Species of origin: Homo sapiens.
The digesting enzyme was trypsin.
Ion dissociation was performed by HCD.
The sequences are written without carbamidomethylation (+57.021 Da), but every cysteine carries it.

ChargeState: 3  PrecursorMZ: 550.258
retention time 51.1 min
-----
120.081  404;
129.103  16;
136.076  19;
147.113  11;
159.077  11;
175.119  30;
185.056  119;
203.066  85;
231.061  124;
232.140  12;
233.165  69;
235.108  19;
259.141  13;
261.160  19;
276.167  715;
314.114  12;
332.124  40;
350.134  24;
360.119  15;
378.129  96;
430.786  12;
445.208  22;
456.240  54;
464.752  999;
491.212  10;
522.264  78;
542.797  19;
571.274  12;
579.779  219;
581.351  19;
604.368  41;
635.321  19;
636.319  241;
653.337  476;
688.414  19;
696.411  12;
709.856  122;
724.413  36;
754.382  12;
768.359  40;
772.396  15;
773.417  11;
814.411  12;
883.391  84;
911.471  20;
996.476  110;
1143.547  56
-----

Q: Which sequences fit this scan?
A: DDFLDDPGLRNDTR
ID confidence: firm, 99%

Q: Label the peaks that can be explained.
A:
175.119 → y1
276.167 → y2
464.752 → y8^2
522.264 → y9^2
579.779 → y10^2
636.319 → y11^2
709.856 → y12^2
231.061 → b2
378.129 → b3
491.212 → b4
259.141 → y2-17
814.411 → y7-17
911.471 → y8-17
456.240 → y8-17^2
360.119 → b3-18
203.066 → a2
350.134 → a3
233.165 → FL-28 internal
261.160 → FL internal
653.337 → PGLRND internal
120.081 → imm F

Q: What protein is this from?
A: DNA-directed RNA polymerase III subunit RPC4 (POLR3D, P05423), residues 161 to 174.

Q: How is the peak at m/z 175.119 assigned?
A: That peak, m/z 175.119, is y1: the last residue (R), charge 1+.